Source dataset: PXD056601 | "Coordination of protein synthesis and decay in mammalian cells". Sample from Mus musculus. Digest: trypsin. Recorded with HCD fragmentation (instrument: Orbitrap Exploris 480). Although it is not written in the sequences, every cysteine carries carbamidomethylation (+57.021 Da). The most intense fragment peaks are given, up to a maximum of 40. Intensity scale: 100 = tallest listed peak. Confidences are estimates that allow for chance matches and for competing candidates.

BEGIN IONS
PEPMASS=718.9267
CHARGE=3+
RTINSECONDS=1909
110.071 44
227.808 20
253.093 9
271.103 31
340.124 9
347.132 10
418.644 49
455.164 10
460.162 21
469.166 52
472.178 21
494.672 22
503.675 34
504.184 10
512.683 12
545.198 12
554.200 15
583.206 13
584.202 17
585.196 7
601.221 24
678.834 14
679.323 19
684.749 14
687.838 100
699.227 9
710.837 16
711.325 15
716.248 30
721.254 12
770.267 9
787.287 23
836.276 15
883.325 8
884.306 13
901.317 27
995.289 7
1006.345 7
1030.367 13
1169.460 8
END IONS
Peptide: DSHEDHDTSTENADESNHD
How sure: 99%
Modified residues: none | Cleavages seen: 12 of 18 | Organism: Mus musculus | Precursor neutral mass: 2153.758 Da | Cleavage: one end was not made by the enzyme
Annotated peaks: y2 +HD 271.103; y4 +SN 472.178; y5 +E 601.221; y6 +D 716.248; y7 +A 787.287; y8 +N 901.317; y9 +E 1030.367; b3 +DSH 340.124; b4 +E 469.166; b6 +DH 721.254; b7 +D 836.276; b7²⁺ 418.644; b9²⁺ +TS 512.683; b12²⁺ +TEN 684.749; y2-H2O 253.093; y5-H2O 583.206; y6-NH3 699.227; y7-NH3 770.267; y8-H2O 883.325; y8-NH3 884.306; b8-H2O²⁺ 460.162; b9-H2O 1006.345; b9-H2O²⁺ 503.675; b10-H2O²⁺ 554.200; H immonium 110.071